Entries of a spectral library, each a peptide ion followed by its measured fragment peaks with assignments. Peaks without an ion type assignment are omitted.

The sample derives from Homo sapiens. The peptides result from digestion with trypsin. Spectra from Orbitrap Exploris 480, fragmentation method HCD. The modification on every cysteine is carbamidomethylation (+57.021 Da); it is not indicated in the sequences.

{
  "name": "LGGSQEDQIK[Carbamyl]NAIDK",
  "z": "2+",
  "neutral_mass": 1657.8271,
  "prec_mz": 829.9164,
  "data": [[129.102, 152, "y1-H2O+"], [147.113, 248, "y1+"], [228.134, 187, "b3+"], [262.138, 999, "y2+"], [375.222, 393, "y3+"], [425.214, 219, "b5-H2O+"], [443.223, 214, "b5+"], [446.259, 418, "y4+"], [560.301, 946, "y5+"], [572.268, 174, "b6+"], [642.816, 166, "b12++"], [687.292, 202, "b7+"], [714.380, 250, "y6-NH3+"], [731.401, 792, "y6+"], [797.342, 182, "b8-H2O+"], [815.355, 262, "b8+"], [821.405, 665, "parent-NH3++"], [844.489, 309, "y7+"], [910.431, 209, "b9-H2O+"], [928.448, 255, "b9+"], [955.515, 189, "y8-NH3+"], [972.556, 247, "y8+"], [1070.533, 368, "y9-NH3+"], [1087.578, 654, "y9+"], [1199.600, 330, "y10-NH3+"], [1216.611, 524, "y10+"]]
}
Match confidence: fairly confident

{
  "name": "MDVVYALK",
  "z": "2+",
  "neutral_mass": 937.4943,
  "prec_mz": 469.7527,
  "data": [[129.102, 150, "y1-H2O+"], [147.112, 156, "y1+"], [219.079, 285, "a2+"], [247.073, 642, "b2+"], [260.195, 202, "y2+"], [314.169, 126, "internal DVV"], [331.231, 189, "y3+"], [334.175, 126, "internal VYA"], [346.141, 165, "b3+"], [433.242, 118, "internal VVYA"], [477.231, 99, "internal DVVY"], [494.294, 443, "y4+"], [593.363, 559, "y5+"], [692.431, 636, "y6+"], [807.457, 999, "y7+"]]
}
Match confidence: confident